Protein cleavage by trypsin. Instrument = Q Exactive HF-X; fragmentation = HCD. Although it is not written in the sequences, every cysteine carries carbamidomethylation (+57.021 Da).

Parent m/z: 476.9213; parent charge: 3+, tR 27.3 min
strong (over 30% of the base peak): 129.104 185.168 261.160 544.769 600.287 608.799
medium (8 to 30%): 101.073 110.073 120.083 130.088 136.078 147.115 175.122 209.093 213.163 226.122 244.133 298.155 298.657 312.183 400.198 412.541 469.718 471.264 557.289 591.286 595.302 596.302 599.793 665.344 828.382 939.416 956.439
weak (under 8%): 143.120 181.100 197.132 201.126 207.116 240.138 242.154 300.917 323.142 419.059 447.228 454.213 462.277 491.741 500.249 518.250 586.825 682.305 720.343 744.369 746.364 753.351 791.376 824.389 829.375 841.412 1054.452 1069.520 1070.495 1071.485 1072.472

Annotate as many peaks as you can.
147.115 y1+ +K; 261.160 y2+ +N; 447.228 y4+ +AD; 746.364 y7+ +PMA; 544.769 y10++ +GER; 608.799 y11++ +Q; 665.344 y12++ +L; 213.163 b2+ +VL; 129.104 y1-H2O+; 130.088 y1-NH3+; 244.133 y2-NH3+; 500.249 y5-H2O+; 599.793 y11-H2O++; 600.287 y11-NH3++; 185.168 a2+; 242.154 int. LQ; 101.073 imm Q

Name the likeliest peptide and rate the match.
VLQGERPMAADNK (firm, 99%)

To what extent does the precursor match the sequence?
The expected m/z is 476.9136, making the error +16.1 ppm.

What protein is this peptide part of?
Chaperone protein DnaK (dnaK, A0AAW8R8X6, Carnobacterium divergens), residues 411 to 423; the same sequence is also encoded elsewhere (other genes: 1).

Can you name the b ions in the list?
b2.